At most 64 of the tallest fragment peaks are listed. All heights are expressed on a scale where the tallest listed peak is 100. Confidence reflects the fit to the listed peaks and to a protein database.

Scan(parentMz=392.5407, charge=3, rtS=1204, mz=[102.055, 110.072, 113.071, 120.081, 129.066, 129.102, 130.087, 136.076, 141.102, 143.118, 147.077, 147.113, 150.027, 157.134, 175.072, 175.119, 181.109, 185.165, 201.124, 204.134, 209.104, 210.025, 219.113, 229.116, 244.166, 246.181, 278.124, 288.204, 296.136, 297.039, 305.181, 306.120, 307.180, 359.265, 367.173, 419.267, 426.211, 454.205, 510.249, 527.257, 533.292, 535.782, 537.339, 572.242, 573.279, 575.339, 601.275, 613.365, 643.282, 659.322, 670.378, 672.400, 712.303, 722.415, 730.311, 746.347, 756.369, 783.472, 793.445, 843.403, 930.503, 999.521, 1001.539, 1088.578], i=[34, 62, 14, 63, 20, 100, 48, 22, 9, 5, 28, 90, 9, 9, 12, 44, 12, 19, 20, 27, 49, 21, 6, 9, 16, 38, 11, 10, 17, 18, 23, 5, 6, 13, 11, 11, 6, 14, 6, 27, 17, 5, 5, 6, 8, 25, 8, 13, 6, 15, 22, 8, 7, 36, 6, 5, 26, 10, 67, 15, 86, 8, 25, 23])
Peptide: SSAHAFSEIVK (confidence 99%)
Mods: none | Share of listed intensity explained: 63% | Backbone bonds with an ion: 9 of 10 | Species: Acanthamoeba castellanii | Order taken from the database: S7-E8
Fragment matches:
102.06	E immonium
110.07	H immonium
120.08	F immonium
129.10	y1-18
130.09	y1-17
147.08	a2
147.11	y1
175.07	b2
181.11	internal-AH-28
209.10	internal-AH
219.11	internal-AF
246.18	y2
278.12	internal-SAH-18
296.14	internal-SAH
359.27	y3
367.17	internal-SAHA
454.21	b5
535.78	y10-18(2+)
573.28	a6
575.34	y5
601.28	b6
722.42	y6
793.45	y7
930.50	y8
1001.54	y9
1088.58	y10
Probably mixed in: GDRPTLDLTGK (3+, m/z 391.55): y2 204.13, y3 305.18, b4 426.21, b5 527.26, y5 533.29

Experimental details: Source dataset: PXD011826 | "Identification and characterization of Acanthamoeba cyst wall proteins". Organism of origin: Acanthamoeba castellanii str. Neff. Proteomic identification of cyst wall proteins of Acanthamoeba castellanii from purified mature cyst walls. Biological replicates were digested in solution or in gel with trypsin or chymotrypsin and analysed by LC-MS/MS to identify lectin families. Cysts bead-beaten, cyst walls purified on Percoll gradient and membrane filtration, reduced, alkylated, trypsin or chymotrypsin digestion; C18 nanoUPLC, 2-40% ACN gradient 40 or 90 min, Q Exactive or Q Exactive HF, data-dependent. Sample details: strain: Neff; material: purified mature cyst walls. The peptides come from proteins digested with trypsin.